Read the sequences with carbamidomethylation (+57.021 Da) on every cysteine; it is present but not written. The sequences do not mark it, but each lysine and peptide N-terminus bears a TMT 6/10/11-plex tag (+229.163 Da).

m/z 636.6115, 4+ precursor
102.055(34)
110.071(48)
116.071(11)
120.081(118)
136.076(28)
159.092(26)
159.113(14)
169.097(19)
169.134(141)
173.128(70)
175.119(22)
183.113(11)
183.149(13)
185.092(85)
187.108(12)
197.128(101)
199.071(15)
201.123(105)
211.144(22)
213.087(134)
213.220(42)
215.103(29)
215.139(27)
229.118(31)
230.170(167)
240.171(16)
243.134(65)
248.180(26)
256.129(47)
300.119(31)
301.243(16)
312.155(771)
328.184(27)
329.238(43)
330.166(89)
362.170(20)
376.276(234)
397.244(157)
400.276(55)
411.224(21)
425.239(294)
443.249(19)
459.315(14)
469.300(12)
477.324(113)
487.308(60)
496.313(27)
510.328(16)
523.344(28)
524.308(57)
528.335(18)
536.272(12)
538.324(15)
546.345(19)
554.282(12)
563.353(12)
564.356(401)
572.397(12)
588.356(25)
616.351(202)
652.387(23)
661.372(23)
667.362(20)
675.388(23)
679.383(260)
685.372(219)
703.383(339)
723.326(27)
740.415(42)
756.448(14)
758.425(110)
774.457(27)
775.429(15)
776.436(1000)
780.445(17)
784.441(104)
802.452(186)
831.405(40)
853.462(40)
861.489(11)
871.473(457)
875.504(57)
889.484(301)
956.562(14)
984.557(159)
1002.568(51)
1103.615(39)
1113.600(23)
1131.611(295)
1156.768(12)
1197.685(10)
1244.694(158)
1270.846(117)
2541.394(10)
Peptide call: VASESVSLELPVDIVPDSTK
Est. probability: 0.99
Mods: only the fixed ones
Elemental formula: C107[13C]8H193N23[15N]2O38
Monoisotopic mass: 2542.4147 Da
Precursor mass error: +0.8 ppm
Share of listed intensity explained: 87%
Cleavages seen: 17 of 19
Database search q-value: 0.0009
Protein: Alpha-2-macroglobulin-like protein 1 (A2ML1, A8K2U0)
Protein positions: 924-943
Protein's organism: Homo sapiens
Neutral mass: 2542.417 Da
Identified fragments:
- 102.055: Imm-E
- 159.113: internal SV-CO
- 169.097: internal SV-H2O
- 169.134: internal PV-CO
- 173.128: internal SL-CO
- 183.113: internal SL-H2O
- 183.149: internal LP-CO
- 185.092: internal PD-CO
- 187.108: internal SV
- 197.128: internal PV
- 201.123: internal SL
- 211.144: internal LP
- 213.087: internal PD
- 215.103: internal VD
- 215.139: internal LE-CO
- 229.118: internal DI
- 230.170: intact tag
- 243.134: internal LE
- 300.119: internal PDS
- 301.243: a1
- 312.155: internal PVD
- 328.184: internal VDI
- 329.238: b1
- 330.166: internal SLE
- 376.276: y1
- 400.276: b2
- 425.239: internal LPVD
- 443.249: internal SLEL
- 459.315: a3
- 469.300: b3-H2O
- 477.324: y2
- 487.308: b3
- 524.308: internal PVDIV
- 546.345: y3-H2O
- 564.356: y3
- 588.356: a4
- 616.351: b4
- 661.372: y4-H2O
- 675.388: a5
- 679.383: y4
- 685.372: b5-H2O
- 703.383: b5
- 758.425: y5-H2O
- 774.457: a6
- 776.436: y5
- 784.441: b6-H2O
- 802.452: b6
- 861.489: a7
- 871.473: b7-H2O
- 875.504: y6
- 889.484: b7
- 984.557: b8-H2O
- 1002.568: b8
- 1103.615: y8
- 1113.600: b9-H2O
- 1131.611: b9
- 1244.694: b10

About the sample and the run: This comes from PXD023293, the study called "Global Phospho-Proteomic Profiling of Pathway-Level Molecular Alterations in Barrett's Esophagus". The sample was taken from Homo sapiens. The digesting enzyme was trypsin. Mass spectrometer: Q Exactive HF-X. Charge deconvolution was applied to those fragments whose charge was readable.